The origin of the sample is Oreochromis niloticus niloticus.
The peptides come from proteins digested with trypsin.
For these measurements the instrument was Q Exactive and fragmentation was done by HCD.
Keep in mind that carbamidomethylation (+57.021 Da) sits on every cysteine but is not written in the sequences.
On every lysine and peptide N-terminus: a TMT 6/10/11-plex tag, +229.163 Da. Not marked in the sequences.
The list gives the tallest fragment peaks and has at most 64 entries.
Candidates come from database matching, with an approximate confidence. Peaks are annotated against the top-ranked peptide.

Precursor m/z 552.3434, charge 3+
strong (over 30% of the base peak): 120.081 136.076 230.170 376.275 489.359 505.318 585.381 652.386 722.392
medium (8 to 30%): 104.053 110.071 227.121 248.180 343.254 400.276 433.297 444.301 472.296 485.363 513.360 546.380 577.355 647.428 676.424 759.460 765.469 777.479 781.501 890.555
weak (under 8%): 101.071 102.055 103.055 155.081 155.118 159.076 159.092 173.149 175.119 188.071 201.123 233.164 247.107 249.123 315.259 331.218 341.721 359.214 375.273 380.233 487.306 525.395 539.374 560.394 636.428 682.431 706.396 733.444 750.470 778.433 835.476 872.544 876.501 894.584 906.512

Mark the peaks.
376.275 is y1, 505.318 is y2, 652.386 is y3, 765.469 is y4, 343.254 is b1, 400.276 is b2, 513.360 is b3, 676.424 is b4, 890.555 is b6, 487.306 is y2-H2O, 759.460 is b5-H2O, 872.544 is b6-H2O, 315.259 is a1, 485.363 is a3, 102.055 is imm(E), 120.081 is imm(F), 136.076 is imm(Y), 230.170 is intact tag

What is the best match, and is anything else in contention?
1. LGIYTILFEK	very high, 99%
Apparently also in the isolation window: ELLPVLISAIK, 3+, precursor 552.04. Ions: 472.296 is b2, 489.359 is y2, 560.394 is y3, 585.381 is b3, 647.428 is y4, 682.431 is b4, 781.501 is b5, 894.584 is b6